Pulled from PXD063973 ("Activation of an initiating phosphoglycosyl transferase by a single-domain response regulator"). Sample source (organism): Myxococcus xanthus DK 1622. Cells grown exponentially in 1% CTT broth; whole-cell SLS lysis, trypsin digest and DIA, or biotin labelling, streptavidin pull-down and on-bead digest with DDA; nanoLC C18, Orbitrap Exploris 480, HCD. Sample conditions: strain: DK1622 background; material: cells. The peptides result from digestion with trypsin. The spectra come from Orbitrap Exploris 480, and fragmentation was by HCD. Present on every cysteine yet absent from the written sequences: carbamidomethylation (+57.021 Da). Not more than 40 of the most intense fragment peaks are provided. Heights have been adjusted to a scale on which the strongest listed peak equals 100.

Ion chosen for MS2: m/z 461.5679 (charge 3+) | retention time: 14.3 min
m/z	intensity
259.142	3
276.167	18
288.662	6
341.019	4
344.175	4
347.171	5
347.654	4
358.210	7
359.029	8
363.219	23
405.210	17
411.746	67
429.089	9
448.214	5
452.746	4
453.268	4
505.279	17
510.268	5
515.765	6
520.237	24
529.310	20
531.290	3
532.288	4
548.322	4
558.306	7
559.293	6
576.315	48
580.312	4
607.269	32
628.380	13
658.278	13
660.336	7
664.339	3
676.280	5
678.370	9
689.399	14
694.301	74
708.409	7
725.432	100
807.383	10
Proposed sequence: KTQFAISSDETR
Probability correct: 0.99
Modified residues: none; Error: -1.4 ppm; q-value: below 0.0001; Protein: Beta sliding clamp (dnaN, Q1DFQ6); Species: Myxococcus xanthus; Neutral mass: 1381.682 Da; Order not shown by the fragments: K1-Q3, T11-R12
Ions assigned: 259.142 (y2-NH3), 276.167 (y2), 288.662 (b5^2), 347.171 (QFA internal), 347.654 (y6^2), 358.210 (b3), 405.210 (y3), 505.279 (b4), 520.237 (y4), 548.322 (a5), 558.306 (b5-H2O), 559.293 (b5-NH3), 576.315 (b5), 607.269 (y5), 689.399 (b6), 694.301 (y6), 807.383 (y7)